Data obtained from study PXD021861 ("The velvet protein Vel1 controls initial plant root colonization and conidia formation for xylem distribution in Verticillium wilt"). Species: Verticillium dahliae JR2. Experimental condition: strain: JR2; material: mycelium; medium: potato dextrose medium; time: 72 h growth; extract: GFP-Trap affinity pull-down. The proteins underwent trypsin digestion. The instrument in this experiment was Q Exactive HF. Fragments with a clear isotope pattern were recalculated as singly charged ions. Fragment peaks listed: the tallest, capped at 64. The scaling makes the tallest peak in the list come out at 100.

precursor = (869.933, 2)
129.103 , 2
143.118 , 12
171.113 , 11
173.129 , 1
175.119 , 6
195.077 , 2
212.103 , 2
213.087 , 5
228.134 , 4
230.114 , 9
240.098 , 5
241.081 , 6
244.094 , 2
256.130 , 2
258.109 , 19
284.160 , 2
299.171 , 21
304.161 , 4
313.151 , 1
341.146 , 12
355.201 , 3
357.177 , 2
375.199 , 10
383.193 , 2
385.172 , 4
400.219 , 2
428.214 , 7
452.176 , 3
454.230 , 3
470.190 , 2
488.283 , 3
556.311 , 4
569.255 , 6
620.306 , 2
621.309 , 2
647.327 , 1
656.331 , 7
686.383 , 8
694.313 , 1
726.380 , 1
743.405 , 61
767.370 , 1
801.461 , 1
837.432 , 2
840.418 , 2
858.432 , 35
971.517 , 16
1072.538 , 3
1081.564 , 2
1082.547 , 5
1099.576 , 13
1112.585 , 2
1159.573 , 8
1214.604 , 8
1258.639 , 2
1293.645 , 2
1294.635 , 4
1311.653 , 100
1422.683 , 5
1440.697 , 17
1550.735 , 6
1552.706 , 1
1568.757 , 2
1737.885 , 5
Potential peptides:
#1 AVQEPDQLDGPTLAER 0.99
Modified residues: none; Monoisotopic mass: 1737.8533 Da; Matched intensity: 88%; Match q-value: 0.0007; Protein: coproporphyrinogen oxidase (BJF96_g1242, A0A2J8FTW5); Residues: 77-92; Species: Verticillium dahliae; Stretches of unproven order: A1-V2, P11-T12
Ion assignments:
- 143.118: a2+
- 171.113: b2+
- 175.119: y1+
- 213.087: internal PD
- 228.134: internal VQ
- 230.114: internal QE-CO
- 240.098: internal QE-H2O
- 244.094: internal DQ
- 256.130: internal GPT
- 258.109: internal QE
- 299.171: b3+
- 304.161: y2+
- 341.146: internal PDQ
- 357.177: internal VQE
- 375.199: y3+
- 383.193: internal LDGP
- 400.219: a4+
- 428.214: b4+
- 454.230: internal VQEP
- 470.190: internal QEPD
- 488.283: y4+
- 569.255: internal PDQLD
- 647.327: y12-H2O++
- 656.331: y12++
- 686.383: y6+
- 726.380: y7-NH3+
- 743.405: y7+
- 840.418: y8-H2O+
- 858.432: y8+
- 971.517: y9+
- 1081.564: y10-H2O+
- 1082.547: y10-NH3+
- 1099.576: y10+
- 1214.604: y11+
- 1293.645: y12-H2O+
- 1294.635: y12-NH3+
- 1311.653: y12+
- 1422.683: y13-H2O+
- 1440.697: y13+
- 1550.735: y14-H2O+
- 1568.757: y14+